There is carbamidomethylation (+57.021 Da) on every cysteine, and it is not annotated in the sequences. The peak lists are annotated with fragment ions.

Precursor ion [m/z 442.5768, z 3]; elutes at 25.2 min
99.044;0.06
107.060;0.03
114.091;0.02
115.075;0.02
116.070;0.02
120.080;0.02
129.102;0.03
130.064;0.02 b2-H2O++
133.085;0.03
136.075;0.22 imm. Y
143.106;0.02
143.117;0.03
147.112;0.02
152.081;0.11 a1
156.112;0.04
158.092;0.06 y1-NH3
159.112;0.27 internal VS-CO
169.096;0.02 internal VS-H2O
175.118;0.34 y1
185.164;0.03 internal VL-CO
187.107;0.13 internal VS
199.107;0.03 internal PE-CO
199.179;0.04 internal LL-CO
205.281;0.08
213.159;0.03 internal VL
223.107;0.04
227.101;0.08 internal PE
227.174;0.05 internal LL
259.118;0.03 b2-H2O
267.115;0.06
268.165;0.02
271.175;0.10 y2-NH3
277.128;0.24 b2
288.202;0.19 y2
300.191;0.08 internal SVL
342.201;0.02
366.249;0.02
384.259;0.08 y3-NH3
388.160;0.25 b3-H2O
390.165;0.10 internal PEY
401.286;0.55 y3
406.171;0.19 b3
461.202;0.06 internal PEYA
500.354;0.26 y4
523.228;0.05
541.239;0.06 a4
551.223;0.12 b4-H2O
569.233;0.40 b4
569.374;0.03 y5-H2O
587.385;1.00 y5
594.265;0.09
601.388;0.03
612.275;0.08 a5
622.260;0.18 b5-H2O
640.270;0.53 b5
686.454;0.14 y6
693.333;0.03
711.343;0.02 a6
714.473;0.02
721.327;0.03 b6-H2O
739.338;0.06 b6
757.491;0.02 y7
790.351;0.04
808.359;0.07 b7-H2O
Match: [Acetyl]-HPEYAVSVLLR (fairly high)
PTMs: acetylation on the N-terminus
Formula: C61H96N16O17
Calculated mass: 1324.7139 Da
Precursor mass error: -4.0 ppm
Matched intensity: 88%
Bonds covered: 9 of 10
Source protein: Albumin (ALB, P02769)
Species: Bos taurus
Stretches of unproven order: H1-P2

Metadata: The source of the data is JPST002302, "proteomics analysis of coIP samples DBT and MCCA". Organism of origin: Mus musculus. The sample: treatment: anti-DBT antibody pull-down. Digestion: trypsin. Run on Q Exactive, fragmented with HCD.